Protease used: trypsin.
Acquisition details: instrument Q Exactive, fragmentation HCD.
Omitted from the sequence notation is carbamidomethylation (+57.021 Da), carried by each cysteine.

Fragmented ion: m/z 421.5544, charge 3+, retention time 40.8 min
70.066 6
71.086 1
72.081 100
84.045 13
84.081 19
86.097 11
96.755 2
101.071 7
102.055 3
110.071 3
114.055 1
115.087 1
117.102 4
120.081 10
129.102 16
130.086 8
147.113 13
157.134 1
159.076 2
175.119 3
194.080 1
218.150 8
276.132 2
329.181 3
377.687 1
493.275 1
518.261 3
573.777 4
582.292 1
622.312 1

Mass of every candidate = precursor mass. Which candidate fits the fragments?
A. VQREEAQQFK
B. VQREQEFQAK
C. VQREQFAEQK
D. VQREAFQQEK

B, namely VQREQEFQAK. In terms of matched b and y ions, the counts are 3 for A, 6 for B, 4 for C and 3 for D.

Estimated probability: 0.99
Fragment assignments: [(72.081, "immonium V"), (84.045, "immonium E-H2O"), (84.081, "immonium K-NH3"), (101.071, "immonium Q"), (102.055, "immonium E"), (120.081, "immonium F"), (129.102, "y1-H2O"), (130.086, "y1-NH3"), (147.113, "y1"), (218.150, "y2"), (276.132, "FQ internal"), (329.181, "y3-NH3"), (493.275, "y4"), (518.261, "y8 2+"), (573.777, "y9-NH3 2+"), (582.292, "y9 2+"), (622.312, "y5")]